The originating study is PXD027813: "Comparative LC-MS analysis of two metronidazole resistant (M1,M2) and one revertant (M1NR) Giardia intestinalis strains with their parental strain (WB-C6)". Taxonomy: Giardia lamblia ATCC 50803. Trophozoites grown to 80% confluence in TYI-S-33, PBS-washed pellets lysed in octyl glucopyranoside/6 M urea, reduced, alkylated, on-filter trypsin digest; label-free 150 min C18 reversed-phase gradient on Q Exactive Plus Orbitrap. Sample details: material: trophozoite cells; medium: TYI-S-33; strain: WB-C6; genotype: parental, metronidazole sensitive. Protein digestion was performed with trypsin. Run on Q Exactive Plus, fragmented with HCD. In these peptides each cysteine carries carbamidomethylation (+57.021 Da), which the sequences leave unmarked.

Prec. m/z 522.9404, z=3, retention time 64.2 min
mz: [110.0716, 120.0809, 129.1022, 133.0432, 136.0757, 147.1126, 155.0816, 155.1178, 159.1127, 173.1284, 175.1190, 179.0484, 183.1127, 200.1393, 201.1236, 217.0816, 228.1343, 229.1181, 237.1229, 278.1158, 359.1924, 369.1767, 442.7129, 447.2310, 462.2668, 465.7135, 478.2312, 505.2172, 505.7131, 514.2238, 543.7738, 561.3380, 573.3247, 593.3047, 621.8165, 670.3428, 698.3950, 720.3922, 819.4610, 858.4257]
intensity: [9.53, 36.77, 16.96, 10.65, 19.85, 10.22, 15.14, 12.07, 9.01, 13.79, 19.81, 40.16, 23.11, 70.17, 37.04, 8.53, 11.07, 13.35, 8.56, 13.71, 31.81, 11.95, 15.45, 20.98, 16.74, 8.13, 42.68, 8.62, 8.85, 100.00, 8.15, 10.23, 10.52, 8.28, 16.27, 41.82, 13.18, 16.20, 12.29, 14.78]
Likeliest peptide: NLPGVDLCHVSSIR (50%); else NIPGVDLCHVSSIR (50%)
These differ only by I and L, which have the same mass.
Neutral mass: 1565.799 Da
Peak assignments (top candidate): 175.1190 y1+ | 462.2668 y4+ | 561.3380 y5+ | 698.3950 y6+ | 858.4257 y7+ | 543.7738 y9++ | 593.3047 y10++ | 621.8165 y11++ | 670.3428 y12++ | 447.2310 y12+++ | 228.1343 b2+ | 200.1393 a2+ | 369.1767 internal-PGVD | 110.0716 imm. H | 133.0432 imm. C(cam)